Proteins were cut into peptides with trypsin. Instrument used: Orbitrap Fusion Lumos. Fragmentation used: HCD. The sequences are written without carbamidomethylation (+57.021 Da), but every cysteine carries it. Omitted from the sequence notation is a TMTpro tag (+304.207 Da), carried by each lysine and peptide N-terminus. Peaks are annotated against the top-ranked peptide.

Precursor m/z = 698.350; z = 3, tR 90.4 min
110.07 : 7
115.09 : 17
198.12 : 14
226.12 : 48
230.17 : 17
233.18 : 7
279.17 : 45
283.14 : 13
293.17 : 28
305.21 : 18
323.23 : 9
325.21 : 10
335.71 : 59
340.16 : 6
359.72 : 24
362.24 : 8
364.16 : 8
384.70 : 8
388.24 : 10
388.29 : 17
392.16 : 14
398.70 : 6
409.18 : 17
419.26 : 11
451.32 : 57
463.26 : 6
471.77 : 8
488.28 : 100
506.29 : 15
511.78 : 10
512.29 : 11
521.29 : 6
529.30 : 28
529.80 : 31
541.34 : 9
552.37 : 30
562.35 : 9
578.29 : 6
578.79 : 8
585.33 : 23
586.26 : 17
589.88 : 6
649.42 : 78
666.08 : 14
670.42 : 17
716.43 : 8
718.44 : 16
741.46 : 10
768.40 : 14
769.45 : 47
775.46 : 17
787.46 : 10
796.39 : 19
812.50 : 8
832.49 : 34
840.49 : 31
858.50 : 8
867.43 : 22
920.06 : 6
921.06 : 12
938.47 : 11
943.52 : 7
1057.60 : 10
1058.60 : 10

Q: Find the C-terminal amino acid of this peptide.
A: K, lysine.

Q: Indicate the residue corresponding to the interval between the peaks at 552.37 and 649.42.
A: It works out to 97.05, which fits proline (P) (residue mass 97.05).

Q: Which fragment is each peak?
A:
ion	m/z
internal PQ-CO	198.12
internal PQ	226.12
internal PQG	283.14
tag ion	305.21
y3 2+	325.21
internal PQGG	340.16
y4-H3PO4 2+	359.72
b1	362.24
y5-H3PO4 2+	388.24
b2	419.26
y1	451.32
b3-H3PO4	488.28
y8-H3PO4 2+	529.30
y8-H3PO4 2+ M+1	529.80
y2	552.37
y8 2+	578.29
y8 2+ M+1	578.79
b4-H3PO4	585.33
b3	586.26
y3	649.42
y4-H3PO4	718.44
a5	768.40
b6-H3PO4	769.45
y5-H3PO4	775.46
b5	796.39
y6-H3PO4	832.49
b7-H3PO4	840.49
b6	867.43
b7	938.47
y8-H3PO4	1057.60
y8-H3PO4 M+1	1058.60

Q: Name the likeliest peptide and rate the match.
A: GGS(ph)PLAAPQGGS(ph)PTK 99%

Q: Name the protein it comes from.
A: Catenin delta-2 (CTNND2, Q9UQB3), residues 265 to 279.

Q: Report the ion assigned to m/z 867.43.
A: Peak m/z 867.43 -> b6: the first 6 residues (GGSPLA), charge 1+.

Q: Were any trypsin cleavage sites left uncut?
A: No, none.

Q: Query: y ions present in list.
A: y1, y2, y3 and y8.